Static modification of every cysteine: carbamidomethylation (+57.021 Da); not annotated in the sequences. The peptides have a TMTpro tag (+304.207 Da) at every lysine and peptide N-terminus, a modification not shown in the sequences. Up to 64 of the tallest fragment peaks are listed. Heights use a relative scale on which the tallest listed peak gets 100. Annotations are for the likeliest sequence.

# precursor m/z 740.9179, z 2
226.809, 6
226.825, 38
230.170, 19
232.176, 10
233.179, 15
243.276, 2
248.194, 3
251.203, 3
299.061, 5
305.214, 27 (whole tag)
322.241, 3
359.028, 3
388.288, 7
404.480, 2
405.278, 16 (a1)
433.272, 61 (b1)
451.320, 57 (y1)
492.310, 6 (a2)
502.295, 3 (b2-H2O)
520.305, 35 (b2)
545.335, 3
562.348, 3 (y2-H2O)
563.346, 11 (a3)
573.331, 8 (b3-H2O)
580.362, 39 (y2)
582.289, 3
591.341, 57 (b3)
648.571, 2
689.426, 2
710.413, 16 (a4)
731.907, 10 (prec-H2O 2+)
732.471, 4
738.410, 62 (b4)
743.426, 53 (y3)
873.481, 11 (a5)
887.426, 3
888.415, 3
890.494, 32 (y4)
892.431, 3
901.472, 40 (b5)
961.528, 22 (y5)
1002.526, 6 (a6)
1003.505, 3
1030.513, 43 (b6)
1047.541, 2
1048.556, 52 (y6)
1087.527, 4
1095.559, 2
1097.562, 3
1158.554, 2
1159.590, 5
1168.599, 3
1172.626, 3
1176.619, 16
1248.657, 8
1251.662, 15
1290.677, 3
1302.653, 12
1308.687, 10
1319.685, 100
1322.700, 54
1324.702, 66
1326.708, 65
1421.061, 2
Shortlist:
#1 QSAFYEK, high, 99%
Mods: only the fixed ones | Elemental formula: C56[13C]14H107N11[15N]4O19 | Calculated mass: 1479.8219 Da | Mass error: -0.4 ppm | Explained intensity: 57% | Bonds covered: 6 of 6 | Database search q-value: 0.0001 | Protein match: Uncharacterized protein (Bd2383, Q6MKK5) | Location: 191-197 | Observed mass: 1479.821 Da

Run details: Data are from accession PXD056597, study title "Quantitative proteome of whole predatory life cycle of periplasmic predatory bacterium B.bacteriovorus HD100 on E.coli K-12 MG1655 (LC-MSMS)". Species of origin: Bdellovibrio bacteriovorus HD100. Conditions of this sample: strain: HD100 and K-12 MG1655; material: cell pellet; genotype: wild type; medium: Ca/HEPES buffer. Protein digestion was performed with trypsin. Acquisition was done on Orbitrap Fusion Lumos.